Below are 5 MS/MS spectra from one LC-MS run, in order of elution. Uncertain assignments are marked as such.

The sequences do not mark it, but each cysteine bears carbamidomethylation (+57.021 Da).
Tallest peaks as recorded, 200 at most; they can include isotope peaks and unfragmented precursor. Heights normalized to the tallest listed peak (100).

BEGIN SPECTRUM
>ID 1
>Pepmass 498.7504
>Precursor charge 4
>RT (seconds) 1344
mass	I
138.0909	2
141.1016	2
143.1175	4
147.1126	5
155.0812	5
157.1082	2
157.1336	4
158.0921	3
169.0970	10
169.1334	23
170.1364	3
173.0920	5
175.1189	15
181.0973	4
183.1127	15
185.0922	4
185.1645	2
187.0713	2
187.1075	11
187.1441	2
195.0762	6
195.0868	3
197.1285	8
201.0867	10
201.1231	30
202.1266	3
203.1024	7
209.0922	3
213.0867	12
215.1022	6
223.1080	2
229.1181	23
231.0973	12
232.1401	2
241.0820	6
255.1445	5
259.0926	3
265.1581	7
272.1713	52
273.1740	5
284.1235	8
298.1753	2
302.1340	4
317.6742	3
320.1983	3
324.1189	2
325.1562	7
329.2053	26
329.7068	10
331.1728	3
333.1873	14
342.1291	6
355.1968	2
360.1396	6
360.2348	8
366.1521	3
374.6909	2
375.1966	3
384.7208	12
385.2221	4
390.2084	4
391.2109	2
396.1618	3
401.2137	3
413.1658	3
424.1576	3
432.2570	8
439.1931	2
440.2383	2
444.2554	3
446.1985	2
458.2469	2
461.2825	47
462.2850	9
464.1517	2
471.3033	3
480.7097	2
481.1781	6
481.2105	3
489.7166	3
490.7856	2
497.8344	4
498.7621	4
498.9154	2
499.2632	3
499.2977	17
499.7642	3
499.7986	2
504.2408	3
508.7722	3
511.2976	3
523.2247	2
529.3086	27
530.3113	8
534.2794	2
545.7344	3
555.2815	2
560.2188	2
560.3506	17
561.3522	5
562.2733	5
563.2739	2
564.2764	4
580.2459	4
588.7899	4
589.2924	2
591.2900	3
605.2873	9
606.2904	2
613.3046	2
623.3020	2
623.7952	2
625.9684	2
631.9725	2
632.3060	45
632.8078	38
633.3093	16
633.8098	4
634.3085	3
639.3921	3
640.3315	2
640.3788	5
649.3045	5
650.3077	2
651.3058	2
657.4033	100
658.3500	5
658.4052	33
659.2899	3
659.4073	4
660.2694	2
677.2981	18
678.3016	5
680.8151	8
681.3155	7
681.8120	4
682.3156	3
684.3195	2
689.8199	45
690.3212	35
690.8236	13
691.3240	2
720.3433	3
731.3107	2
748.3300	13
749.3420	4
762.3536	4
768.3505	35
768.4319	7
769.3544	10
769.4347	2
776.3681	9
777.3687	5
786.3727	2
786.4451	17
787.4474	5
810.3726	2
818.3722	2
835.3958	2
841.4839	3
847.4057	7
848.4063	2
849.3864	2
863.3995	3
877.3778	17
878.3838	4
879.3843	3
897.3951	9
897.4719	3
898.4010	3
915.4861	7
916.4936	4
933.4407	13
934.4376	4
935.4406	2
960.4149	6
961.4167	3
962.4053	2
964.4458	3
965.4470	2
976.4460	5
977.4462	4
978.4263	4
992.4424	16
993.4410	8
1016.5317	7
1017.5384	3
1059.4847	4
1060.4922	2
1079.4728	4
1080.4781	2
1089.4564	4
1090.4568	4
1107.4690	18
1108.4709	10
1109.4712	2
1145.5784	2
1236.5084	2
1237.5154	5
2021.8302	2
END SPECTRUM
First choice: VN(deam)GNHGPVAETEEPVTGRK
Confidence: probable, 95%
Monoisotopic mass: 1990.9708 Da
Observed mass: 1990.972 Da
Fragment ions: y1 = 147.1126, y3 = 360.2348, y4 = 461.2825, y5 = 560.3506, y6 = 657.4033, y6^2+ = 329.2053, y7 = 786.4451, y8 = 915.4861, y8^2+ = 458.2469, y9 = 1016.5317, y9^2+ = 508.7722, y10 = 1145.5784, y12^2+ = 658.3500, b2 = 215.1022, b5 = 523.2247, b6 = 580.2459, b7 = 677.2981, b8 = 776.3681, b9 = 847.4057, b10 = 976.4460, y4-NH3 = 444.2554, y6-H2O = 639.3921, y6-NH3 = 640.3788, y6-H2O^2+ = 320.1983, y7-H2O = 768.4319, y7-H2O^2+ = 384.7208, y8-H2O = 897.4719, b7-H2O = 659.2899, b7-NH3 = 660.2694, b11-H2O = 1059.4847, a2 = 187.1075, a7 = 649.3045, internal AET-H2O = 284.1235, internal PVT = 298.1753, internal AET = 302.1340, internal ETE-H2O = 342.1291, internal PVTG = 355.1968, internal ETE = 360.1396, internal GNHG = 366.1521, internal HGPV = 391.2109, internal N(deam)GNH = 424.1576, internal PVTGR = 511.2976, y6^2+ 13C = 329.7068, y7-H2O^2+ 13C = 385.2221, y4 13C = 462.2850, y5 13C = 561.3522, a7 13C = 650.3077, y6 13C = 658.4052, y6 13C2 = 659.4073, b7 13C = 678.3016, y7-H2O 13C = 769.4347, b8 13C = 777.3687, y7 13C = 787.4474, b9 13C = 848.4063, y8 13C = 916.4936, b10 13C = 977.4462, y9 13C = 1017.5384, b11-H2O 13C = 1060.4922

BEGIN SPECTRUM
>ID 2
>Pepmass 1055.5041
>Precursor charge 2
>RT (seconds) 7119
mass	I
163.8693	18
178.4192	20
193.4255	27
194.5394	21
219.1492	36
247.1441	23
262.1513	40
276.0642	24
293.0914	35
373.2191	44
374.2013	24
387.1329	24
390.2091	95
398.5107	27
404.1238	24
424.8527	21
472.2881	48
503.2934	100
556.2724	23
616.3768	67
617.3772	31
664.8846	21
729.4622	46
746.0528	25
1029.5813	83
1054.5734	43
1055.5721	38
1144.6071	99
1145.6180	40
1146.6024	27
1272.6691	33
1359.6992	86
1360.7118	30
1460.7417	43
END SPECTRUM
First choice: VFCDQTSQN(deam)GGWLLIQSR
Confidence: confident, 99%
Monoisotopic mass: 2108.9949 Da
Observed mass: 2108.994 Da
Fragment ions: y2 = 262.1513, y3 = 390.2091, y4 = 503.2934, y5 = 616.3768, y6 = 729.4622, y9 = 1029.5813, y10 = 1144.6071, y11 = 1272.6691, y12 = 1359.6992, y13 = 1460.7417, b2 = 247.1441, a2 = 219.1492, internal CD = 276.0642, internal CDQ = 404.1238, y5 13C = 617.3772, y10 13C = 1145.6180, y12 13C = 1360.7118

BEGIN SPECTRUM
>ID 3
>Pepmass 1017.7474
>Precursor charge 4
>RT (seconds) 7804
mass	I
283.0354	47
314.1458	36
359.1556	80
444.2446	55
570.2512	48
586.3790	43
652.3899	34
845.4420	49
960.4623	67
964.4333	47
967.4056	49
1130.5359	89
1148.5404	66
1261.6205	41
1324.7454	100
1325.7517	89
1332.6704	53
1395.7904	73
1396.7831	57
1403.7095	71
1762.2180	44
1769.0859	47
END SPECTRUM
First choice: RIMAMLEDSTIAVGGENDESDCYIAPTVLQDVKPEAK with an M+2 precursor
Confidence: possible, 60%
Lower-ranked matches: something else, possible, 40%
Observed mass: 4066.960 Da (M+2 peak)
Fragment ions: y4 = 444.2446, y12 = 1324.7454, y13 = 1395.7904, b7 = 845.4420, b8 = 960.4623, b10 = 1148.5404, b11 = 1261.6205, b12 = 1332.6704, b10-H2O = 1130.5359, y12 13C = 1325.7517, y13 13C = 1396.7831

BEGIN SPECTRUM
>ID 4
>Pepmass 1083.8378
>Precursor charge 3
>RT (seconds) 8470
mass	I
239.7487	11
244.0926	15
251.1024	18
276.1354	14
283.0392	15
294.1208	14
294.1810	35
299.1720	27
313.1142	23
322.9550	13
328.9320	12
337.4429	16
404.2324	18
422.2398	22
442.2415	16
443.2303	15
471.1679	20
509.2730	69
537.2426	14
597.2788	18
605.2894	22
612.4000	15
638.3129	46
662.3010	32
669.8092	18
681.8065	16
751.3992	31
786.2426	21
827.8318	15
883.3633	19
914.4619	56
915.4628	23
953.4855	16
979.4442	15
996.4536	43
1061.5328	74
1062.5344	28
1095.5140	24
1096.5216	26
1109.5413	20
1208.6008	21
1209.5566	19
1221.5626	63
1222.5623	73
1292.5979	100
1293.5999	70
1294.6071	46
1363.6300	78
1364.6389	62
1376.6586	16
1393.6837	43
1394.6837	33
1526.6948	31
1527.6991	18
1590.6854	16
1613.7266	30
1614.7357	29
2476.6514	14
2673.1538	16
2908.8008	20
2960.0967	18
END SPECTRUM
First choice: GQLPSFKHGDNIVNESYAACFYLESQFK
Confidence: probable, 85%
Lower-ranked matches: something else, unlikely, 15%
Monoisotopic mass: 3248.5237 Da
Observed mass: 3248.492 Da
Fragment ions: y2 = 294.1810, y3 = 422.2398, y4 = 509.2730, y5 = 638.3129, y6 = 751.3992, y7 = 914.4619, y8 = 1061.5328, y9 = 1221.5626, y10 = 1292.5979, y11 = 1363.6300, y12 = 1526.6948, y13 = 1613.7266, b3 = 299.1720, y3-H2O = 404.2324, internal NE = 244.0926, internal SY = 251.1024, internal QF = 276.1354, internal CFY = 471.1679, y7 13C = 915.4628, y8 13C = 1062.5344, y9 13C = 1222.5623, y10 13C = 1293.5999, y10 13C2 = 1294.6071, y11 13C = 1364.6389, y12 13C = 1527.6991, y13 13C = 1614.7357

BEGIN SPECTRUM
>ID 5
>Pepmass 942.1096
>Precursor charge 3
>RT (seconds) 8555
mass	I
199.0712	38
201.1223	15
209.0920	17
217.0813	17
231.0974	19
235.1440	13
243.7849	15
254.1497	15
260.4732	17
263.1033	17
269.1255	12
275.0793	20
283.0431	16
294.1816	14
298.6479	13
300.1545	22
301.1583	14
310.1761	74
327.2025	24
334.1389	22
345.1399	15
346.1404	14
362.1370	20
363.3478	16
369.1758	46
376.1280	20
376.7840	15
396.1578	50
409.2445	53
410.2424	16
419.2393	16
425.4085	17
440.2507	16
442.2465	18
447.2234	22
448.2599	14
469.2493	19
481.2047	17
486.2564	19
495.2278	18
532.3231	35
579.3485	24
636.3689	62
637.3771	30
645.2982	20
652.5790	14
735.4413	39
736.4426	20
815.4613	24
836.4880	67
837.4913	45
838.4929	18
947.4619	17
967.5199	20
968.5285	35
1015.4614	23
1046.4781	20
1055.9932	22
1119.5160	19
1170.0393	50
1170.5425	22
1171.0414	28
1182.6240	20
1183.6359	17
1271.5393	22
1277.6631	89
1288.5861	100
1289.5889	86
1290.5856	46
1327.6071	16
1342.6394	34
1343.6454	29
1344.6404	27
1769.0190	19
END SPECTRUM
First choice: GIESVTEMVDANTICNTMTVGGIVYK, carrying a sodium ion in place of a proton (+21.982 Da) at an undetermined site
Confidence: probable, 90%
Observed mass: 2823.307 Da
Fragment ions: y2 = 310.1761, y3 = 409.2445, y5 = 579.3485, y6 = 636.3689, y7 = 735.4413, y8 = 836.4880, y9 = 967.5199, y11 = 1182.6240, y12 = 1342.6394, y20^2+ = 1119.5160, y21^2+ = 1170.0393, y24^2+ = 1327.6071, b3 = 300.1545, b5 = 486.2564, b4-H2O = 369.1758, internal VGGI = 327.2025, internal MVD = 346.1404, internal CNT = 376.1280, y6 13C = 637.3771, y7 13C = 736.4426, y8 13C = 837.4913, y8 13C2 = 838.4929, y21^2+ 13C = 1170.5425, y21^2+ 13C2 = 1171.0414, y11 13C = 1183.6359, y12 13C = 1343.6454, y12 13C2 = 1344.6404

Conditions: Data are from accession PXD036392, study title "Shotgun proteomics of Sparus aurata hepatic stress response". Origin (species): Sparus aurata. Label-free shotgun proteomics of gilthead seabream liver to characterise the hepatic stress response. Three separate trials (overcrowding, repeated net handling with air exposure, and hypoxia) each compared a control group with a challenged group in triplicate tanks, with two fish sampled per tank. Sample details: material: liver; trial: net handling; time: 45 days. Enzyme: trypsin. Run on Q Exactive.